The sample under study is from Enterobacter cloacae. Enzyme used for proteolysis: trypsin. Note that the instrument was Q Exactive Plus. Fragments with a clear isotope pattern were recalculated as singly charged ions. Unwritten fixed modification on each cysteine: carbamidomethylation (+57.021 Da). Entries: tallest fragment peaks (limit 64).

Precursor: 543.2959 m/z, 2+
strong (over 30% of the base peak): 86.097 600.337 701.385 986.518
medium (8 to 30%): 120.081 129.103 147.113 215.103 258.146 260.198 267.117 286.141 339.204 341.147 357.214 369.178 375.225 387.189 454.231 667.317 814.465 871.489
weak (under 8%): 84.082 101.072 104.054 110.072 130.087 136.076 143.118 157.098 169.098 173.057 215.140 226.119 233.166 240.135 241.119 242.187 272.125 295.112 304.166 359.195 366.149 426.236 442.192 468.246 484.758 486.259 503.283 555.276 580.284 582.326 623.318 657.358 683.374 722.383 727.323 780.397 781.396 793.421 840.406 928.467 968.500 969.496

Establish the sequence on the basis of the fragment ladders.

The neutral mass is 1084.577 Da for the 2+ precursor at m/z 543.2959.

y-ion series, C-terminus onward, starting at 19.018 (water plus a proton):
y1 147.113: +128.095 = K
y2 260.198: +113.085 = L/I
y3 375.225: +115.027 = D
y4 503.283: +128.058 = Q
y5 600.337: +97.054 = P
y6 701.385: +101.048 = T
y7 814.465: +113.080 = L/I
y8 871.489: +57.024 = G
y9 986.518: +115.029 = possibly D
Mass difference, last y ion to MH+: 99.07 = V

The b series is read from the N-terminus and starts from a proton (1.007):
b2 215.103: +214.096 = a gap consistent with D + V
b3 272.125: +57.022 = G
b5 486.259: +214.134 = a gap consistent with L/I + T

Reading, N- to C-terminus: V[115.029]GLTPQDLK (unresolved stretches are given as masses). Leu and Ile weigh the same, so both are written L.

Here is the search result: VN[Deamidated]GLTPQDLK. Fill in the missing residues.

- N[Deamidated]: calculated 115.027, observed 115.029
The peptide's calculated mass is 1084.576 Da.

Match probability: 99%
Marked peaks:
84.08  imm(K-17)
86.10  imm(L/I)
101.07  imm(Q)
129.10  y1-18
130.09  y1-17
147.11  y1
173.06  internal N[Deamidated]G
215.10  b2
215.14  internal LT
226.12  internal PQ
242.19  y2-18
260.20  y2
272.13  b3
286.14  internal N[Deamidated]GL
341.15  internal PQD
357.21  y3-18
375.23  y3
387.19  internal N[Deamidated]GLT
442.19  internal TPQD
454.23  internal PQDL
468.25  b5-18
484.76  y9-18^2
486.26  b5
503.28  y4
582.33  y5-18
600.34  y5
683.37  y6-18
701.39  y6
814.47  y7
871.49  y8
968.50  y9-18
969.50  y9-17
986.52  y9